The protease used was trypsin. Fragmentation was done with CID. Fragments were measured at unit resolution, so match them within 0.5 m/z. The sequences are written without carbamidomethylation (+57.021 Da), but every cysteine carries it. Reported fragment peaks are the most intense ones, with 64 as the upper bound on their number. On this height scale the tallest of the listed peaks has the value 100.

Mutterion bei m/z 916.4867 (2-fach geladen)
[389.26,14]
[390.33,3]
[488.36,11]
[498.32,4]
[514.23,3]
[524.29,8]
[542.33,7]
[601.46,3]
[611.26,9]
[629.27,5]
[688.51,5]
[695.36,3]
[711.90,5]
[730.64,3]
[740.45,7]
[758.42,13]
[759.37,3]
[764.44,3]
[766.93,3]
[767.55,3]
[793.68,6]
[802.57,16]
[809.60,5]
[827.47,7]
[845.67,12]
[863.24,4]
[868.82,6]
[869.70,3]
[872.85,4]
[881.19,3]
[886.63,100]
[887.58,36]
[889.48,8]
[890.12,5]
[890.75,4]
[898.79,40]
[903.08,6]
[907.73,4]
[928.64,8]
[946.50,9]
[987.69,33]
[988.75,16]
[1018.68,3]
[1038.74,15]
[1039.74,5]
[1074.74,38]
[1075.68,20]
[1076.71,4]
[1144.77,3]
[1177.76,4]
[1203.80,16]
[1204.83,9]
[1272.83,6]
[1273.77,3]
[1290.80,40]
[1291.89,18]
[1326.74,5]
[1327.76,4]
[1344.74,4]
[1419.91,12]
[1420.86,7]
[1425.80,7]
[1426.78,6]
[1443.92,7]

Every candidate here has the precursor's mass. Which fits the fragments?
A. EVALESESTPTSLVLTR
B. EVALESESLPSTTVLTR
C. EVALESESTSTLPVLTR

The peptide is EVALESESTPTSLVLTR (A).

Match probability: 99%
Labelled peaks: 389.26 [y3], 488.36 [y4], 688.51 [y6], 886.63 [y8], 987.69 [y9], 1074.74 [y10], 1203.80 [y11], 1290.80 [y12], 1419.91 [y13], 802.57 [y15^2+], 542.33 [b5], 629.27 [b6], 758.42 [b7], 845.67 [b8], 946.50 [b9], 1144.77 [b11], 1344.74 [b13], 1443.92 [b14], 1272.83 [y12-H2O], 524.29 [b5-H2O], 611.26 [b6-H2O], 740.45 [b7-H2O], 827.47 [b8-H2O], 928.64 [b9-H2O], 1326.74 [b13-H2O], 1425.80 [b14-H2O], 907.73 [p-H2O^2+], 390.33 [y3 M+1], 759.37 [b7 M+1], 887.58 [y8 M+1], 988.75 [y9 M+1], 1075.68 [y10 M+1], 1204.83 [y11 M+1], 1291.89 [y12 M+1], 1327.76 [b13-H2O M+1], 1420.86 [y13 M+1], 1426.78 [b14-H2O M+1]